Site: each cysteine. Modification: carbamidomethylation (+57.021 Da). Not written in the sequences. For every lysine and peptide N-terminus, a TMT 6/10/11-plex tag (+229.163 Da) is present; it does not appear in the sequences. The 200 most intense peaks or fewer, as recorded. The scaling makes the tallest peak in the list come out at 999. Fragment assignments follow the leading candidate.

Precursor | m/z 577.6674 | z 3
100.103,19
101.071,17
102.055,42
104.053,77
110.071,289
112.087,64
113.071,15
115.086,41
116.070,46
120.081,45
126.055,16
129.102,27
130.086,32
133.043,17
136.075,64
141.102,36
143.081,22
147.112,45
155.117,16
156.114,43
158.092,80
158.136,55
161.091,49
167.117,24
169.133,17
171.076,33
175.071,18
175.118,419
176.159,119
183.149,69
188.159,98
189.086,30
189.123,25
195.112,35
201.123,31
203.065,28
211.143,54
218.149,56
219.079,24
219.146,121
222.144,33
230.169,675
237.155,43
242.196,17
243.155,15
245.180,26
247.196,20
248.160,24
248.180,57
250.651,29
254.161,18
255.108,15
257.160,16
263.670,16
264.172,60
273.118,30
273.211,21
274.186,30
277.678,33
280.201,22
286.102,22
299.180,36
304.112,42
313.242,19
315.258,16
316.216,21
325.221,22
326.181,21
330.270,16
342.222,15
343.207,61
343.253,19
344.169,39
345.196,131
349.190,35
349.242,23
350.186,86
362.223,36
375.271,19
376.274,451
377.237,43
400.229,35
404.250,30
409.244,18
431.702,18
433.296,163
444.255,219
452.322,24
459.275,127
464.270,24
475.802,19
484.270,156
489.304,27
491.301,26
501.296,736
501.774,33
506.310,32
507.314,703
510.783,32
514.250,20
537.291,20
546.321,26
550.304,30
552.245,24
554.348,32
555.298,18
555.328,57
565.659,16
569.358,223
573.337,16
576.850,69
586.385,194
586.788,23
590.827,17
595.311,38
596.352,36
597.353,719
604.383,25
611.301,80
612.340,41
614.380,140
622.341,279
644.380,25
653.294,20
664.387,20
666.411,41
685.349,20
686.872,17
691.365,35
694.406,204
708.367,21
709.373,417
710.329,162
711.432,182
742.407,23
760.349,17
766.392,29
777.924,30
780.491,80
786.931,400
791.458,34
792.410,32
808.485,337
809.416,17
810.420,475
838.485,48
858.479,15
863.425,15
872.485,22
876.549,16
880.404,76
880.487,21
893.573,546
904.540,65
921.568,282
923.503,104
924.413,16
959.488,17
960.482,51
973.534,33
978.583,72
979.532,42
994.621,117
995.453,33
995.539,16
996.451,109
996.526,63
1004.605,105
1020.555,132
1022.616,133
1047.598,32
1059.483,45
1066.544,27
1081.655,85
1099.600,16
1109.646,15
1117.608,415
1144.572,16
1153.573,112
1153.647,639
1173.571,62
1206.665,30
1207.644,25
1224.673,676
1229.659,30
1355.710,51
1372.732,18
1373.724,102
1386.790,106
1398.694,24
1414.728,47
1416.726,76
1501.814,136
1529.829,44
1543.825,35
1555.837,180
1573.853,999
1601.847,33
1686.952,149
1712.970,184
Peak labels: 376.274 [y1 +K], 507.314 [y2 +M], 254.161 [y2++], 622.341 [y3 +D], 709.373 [y4 +S], 810.420 [y5 +T], 923.503 [y6 +L], 1020.555 [y7 +P], 510.783 [y7++], 1117.608 [y8 +P], 1386.790 [y10 +RI], 345.196 [b1 +D], 501.296 [b2 +R], 614.380 [b3 +I], 711.432 [b4 +P], 808.485 [b5 +P], 921.568 [b6 +L], 1022.616 [b7 +T], 1109.646 [b8 +S], 555.328 [b8++], 1224.673 [b9 +D], 1355.710 [b10 +M], 489.304 [y2-H2O], 691.365 [y4-H2O], 792.410 [y5-H2O], 501.774 [y7-H2O++], 1099.600 [y8-H2O], 550.304 [y8-H2O++], 484.270 [b2-NH3], 597.353 [b3-NH3], 299.180 [b3-NH3++], 694.406 [b4-NH3], 791.458 [b5-NH3], 904.540 [b6-NH3], 1004.605 [b7-H2O], 546.321 [b8-H2O++], 1206.665 [b9-H2O], 1207.644 [b9-NH3], 586.385 [a3], 780.491 [a5], 893.573 [a6], 994.621 [a7], 1081.655 [a8], 161.091 [internal TS-CO], 167.117 [internal PP-CO], 171.076 [internal TS-H2O], 175.071 [internal SD-CO], 183.149 [internal IP-CO], 189.086 [internal TS], 195.112 [internal PP], 203.065 [internal SD], 211.143 [internal IP], 286.102 [internal TSD-H2O], 304.112 [internal TSD], 409.244 [internal PPLT], 514.250 [internal PLTSD], 611.301 [internal PPLTSD], 104.053 [imm M], 112.087 [imm R-NH3], 230.169 [tag ion]
What it could be: {"DRIPPLTSDMK": 0.99}
Modifications: only the fixed ones
Molecular formula: C70[13C]8H133N17[15N]2O22S
Monoisotopic mass: 1729.9802 Da
Intensity explained: 53%
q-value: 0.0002

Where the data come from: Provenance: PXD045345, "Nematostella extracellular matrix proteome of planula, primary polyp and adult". The sample derives from Nematostella vectensis. Recorded for this sample: material: decellularized mesoglea (extracellular matrix). The proteins had been digested by trypsin. Data acquired on Q Exactive.